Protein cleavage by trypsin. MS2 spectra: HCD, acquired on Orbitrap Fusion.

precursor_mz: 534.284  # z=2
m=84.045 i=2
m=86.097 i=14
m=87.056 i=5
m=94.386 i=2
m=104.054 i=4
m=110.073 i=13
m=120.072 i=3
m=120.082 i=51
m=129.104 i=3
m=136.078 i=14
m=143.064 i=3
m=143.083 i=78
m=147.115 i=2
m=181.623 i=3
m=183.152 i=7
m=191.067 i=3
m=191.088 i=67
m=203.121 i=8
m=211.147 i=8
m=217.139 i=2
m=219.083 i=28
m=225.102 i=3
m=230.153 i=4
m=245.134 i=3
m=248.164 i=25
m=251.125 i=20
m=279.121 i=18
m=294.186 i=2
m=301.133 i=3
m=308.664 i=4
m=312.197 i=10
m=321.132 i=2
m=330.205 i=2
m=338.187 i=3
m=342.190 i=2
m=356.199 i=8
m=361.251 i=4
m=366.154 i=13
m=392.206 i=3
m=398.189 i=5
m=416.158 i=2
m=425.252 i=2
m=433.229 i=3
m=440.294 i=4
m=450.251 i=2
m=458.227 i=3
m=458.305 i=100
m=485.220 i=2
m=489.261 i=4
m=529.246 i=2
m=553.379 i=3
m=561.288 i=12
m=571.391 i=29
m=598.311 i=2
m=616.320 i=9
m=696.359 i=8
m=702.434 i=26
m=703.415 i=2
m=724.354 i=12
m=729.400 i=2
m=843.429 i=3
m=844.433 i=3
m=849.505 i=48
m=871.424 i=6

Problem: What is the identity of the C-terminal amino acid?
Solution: Lysine, i.e. K.

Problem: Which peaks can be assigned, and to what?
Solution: 147.115 is y1 +K, 248.164 is y2 +T, 361.251 is y3 +I, 458.305 is y4 +P, 571.391 is y5 +I, 702.434 is y6 +M, 849.505 is y7 +F, 425.252 is y7 2+, 219.083 is b2 +SM, 366.154 is b3 +F, 129.104 is y1-H2O, 230.153 is y2-H2O, 440.294 is y4-H2O, 553.379 is y5-H2O, 191.088 is a2, 183.152 is IP-CO internal, 211.147 is IP internal, 217.139 is MI-CO internal, 245.134 is MI internal, 251.125 is MF-CO internal, 279.121 is MF internal, 294.186 is PIT-H2O internal, 312.197 is PIT internal, 342.190 is MIP internal, 392.206 is FMI internal, 489.261 is FMIP internal, 86.097 is imm(L/I), 104.054 is imm(M), 120.082 is imm(F)

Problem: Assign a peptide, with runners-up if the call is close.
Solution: SMFMIPITK (prob. 99%)

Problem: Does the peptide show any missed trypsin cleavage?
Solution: No, none.

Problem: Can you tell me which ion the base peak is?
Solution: The peak at m/z 458.305 comes from y4, that is, the last 4 residues (PITK), charge 1+.

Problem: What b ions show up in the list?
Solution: b2 and b3.

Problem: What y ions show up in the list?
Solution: y1, y2, y3, y4, y5, y6 and y7.